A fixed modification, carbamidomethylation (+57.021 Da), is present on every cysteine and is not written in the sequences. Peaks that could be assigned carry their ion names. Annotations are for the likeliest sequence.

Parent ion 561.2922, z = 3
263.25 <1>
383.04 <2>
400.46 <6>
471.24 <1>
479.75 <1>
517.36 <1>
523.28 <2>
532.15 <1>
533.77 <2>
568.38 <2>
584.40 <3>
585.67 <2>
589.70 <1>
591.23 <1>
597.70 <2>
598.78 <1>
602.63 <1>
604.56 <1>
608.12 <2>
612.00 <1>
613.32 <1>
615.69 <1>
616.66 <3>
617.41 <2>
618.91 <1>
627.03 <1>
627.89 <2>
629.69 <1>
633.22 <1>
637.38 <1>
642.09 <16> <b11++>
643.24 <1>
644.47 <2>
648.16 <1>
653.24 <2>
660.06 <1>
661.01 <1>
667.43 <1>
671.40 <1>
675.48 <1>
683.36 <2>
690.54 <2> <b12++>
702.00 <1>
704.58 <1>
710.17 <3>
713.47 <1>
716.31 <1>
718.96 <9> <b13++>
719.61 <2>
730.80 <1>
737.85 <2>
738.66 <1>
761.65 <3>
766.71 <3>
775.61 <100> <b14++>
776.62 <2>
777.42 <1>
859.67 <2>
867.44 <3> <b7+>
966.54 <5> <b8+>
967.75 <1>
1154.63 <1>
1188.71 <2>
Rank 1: DFVKFTEVKGMPGLN
Estimated confidence: 99%
Competing matches: none found
PTMs: none; Chemical formula: C77H120N18O22S; Calculated mass: 1680.8545 Da; Error: +0.1 ppm; Share of listed intensity explained: 59%; Bond coverage: 6 of 14; Organism: Schizosaccharomyces pombe; Precursor neutral mass: 1680.855 Da; Residues whose order the peaks leave open: D1-E7, K9-M11

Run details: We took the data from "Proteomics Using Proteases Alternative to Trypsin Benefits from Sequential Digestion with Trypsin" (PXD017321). The sample comes from Schizosaccharomyces pombe OY26. The sample: strain: oy26; material: whole cell lysate; extract: in-gel digest with AspN. Proteolysis: Asp-N. Mass spectrometer: LTQ Orbitrap Elite. Fragmentation method: CID. MS2 resolution: low (0.5 m/z tolerance).